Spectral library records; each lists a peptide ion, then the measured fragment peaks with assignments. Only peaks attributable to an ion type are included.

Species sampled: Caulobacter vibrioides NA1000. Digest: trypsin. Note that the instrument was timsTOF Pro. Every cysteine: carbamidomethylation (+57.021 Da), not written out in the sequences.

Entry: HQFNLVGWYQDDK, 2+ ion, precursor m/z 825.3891
249.097 2 b2-NH3
262.140 1 y2
266.124 5 b2
359.159 2 y3-H2O
375.201 1 internal-FNL
377.167 3 y3
395.186 2 b3-H2O
413.192 1 b3
487.220 1 y4-H2O
505.225 4 y4
527.237 4 b4
612.327 1 a5
640.323 5 b5
668.286 6 y5
711.395 2 a6
739.389 9 b6
796.406 4 b7
816.873 3 parent-NH3 2+
854.371 1 y6
894.366 1 y7-NH3
911.391 5 y7
982.487 2 b8
1010.459 2 y8
1384.645 4 y11
1649.771 100 parent
Probability correct: 99%

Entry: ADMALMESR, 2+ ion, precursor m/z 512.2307
262.150 16 y2
374.169 20 y3-NH3
522.229 93 y4
635.316 100 y5
706.351 56 y6
Probability correct: 98%

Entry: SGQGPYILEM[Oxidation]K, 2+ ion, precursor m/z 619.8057
294.146 14 y2
330.137 33 b4
405.179 18 y3-H2O
423.189 16 y3
472.277 22 y4-CH4SO
536.277 65 y4
547.784 17 y9 2+
585.361 22 y5-CH4SO
610.798 30 parent-H2O 2+
649.357 44 y5
703.348 23 b7
812.425 19 y6
902.498 37 y8-CH4SO
909.473 33 y7
966.496 100 y8
1076.543 30 y9-H2O
Probability correct: 99%